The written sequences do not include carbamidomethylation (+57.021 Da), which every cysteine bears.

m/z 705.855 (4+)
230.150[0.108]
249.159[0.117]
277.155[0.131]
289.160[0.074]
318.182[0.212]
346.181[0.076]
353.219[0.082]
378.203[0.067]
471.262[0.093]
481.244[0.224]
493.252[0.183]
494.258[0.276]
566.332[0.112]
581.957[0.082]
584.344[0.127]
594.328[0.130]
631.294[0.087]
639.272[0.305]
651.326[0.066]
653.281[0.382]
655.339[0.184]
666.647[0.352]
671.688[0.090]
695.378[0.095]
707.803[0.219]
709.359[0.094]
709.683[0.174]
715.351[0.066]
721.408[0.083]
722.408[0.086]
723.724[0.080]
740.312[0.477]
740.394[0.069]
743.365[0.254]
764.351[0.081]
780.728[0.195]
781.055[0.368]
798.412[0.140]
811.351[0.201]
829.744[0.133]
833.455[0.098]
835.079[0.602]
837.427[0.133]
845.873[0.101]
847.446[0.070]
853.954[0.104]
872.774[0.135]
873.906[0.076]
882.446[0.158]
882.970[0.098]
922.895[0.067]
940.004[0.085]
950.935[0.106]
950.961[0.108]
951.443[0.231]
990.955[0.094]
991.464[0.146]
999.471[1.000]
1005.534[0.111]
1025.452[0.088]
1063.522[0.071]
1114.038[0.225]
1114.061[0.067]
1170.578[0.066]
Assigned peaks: y2 +NR (289.160); y4 +GF (493.252); y5 +C (653.281); y6 +S (740.312); y7 +A (811.351); y9 +DV (1025.452); y11++ +HD (639.272); y12++ +H (707.803); y13++ +I (764.351); y14++ +Y (845.873); y16++ +PI (950.935); y17++ +P (999.471); y17+++ (666.647); y18++ +K (1063.522); y19++ +T (1114.038); y20++ +I (1170.578); y20+++ (780.728); y21+++ +Y (835.079); y22+++ +I (872.774); b3 +GFI (318.182); b4 +Y (481.244); b5 +I (594.328); b6 +T (695.378); b17++ (1005.534); y17-NH3++ (990.955); a5 (566.332); internal TK (230.150); internal IY-CO (249.159); internal IY (277.155); internal YIT (378.203); internal PPIY (471.262); internal PPIYI (584.344); internal PPIYIH (721.408); y20+++ iso1 (781.055); y16++ iso1 (951.443); y17-NH3++ iso1 (991.464)
Likeliest peptide: GFIYITKPPIYIHHDDVASCGFNR (0.99)
Elemental formula: C130H190N34O35S; Calculated monoisotopic mass: 2819.3854 Da; Neutral mass: 2819.391 Da; Order taken from the database: G1-F2, P9-I10, H14-D15, D16-V17, G21-F22, N23-R24

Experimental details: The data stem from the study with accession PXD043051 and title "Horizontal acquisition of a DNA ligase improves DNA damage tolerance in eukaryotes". In terms of species, the sample is from Adineta vaga. Recorded for this sample: material: whole animal soluble protein extract. Peptides were generated by digestion with trypsin. Acquired on timsTOF Pro.